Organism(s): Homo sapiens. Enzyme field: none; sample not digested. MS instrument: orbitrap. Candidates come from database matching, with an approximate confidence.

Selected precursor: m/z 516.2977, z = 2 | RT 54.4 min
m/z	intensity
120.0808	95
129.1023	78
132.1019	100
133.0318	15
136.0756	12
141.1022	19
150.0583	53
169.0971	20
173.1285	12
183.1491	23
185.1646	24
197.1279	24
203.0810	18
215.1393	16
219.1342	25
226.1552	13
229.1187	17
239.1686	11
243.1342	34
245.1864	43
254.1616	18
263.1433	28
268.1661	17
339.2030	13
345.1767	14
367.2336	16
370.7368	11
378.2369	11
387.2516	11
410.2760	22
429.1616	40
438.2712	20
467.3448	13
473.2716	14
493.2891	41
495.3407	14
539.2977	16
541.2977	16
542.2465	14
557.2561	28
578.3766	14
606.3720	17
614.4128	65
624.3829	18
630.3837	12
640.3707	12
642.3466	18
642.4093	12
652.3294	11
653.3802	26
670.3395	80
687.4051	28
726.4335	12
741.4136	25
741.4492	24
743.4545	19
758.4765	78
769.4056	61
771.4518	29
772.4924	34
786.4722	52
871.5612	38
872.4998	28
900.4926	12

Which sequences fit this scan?
RPKLFEEL (prob. 95%)

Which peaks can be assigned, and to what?
132.1019  y1
254.1616  b2
495.3407  b4
642.4093  b5
771.4518  b6
900.4926  b7
243.1342  y2-18
239.1686  b4-18(2+)
467.3448  a4
614.4128  a5
743.4545  a6
872.4998  a7
120.0808  F immonium
Probably co-isolated: KTDKTLVLL, 2+, precursor 515.83. Ions: y2 245.1864, b3 345.1767, b4 473.2716, b6 687.4051, b7 786.4722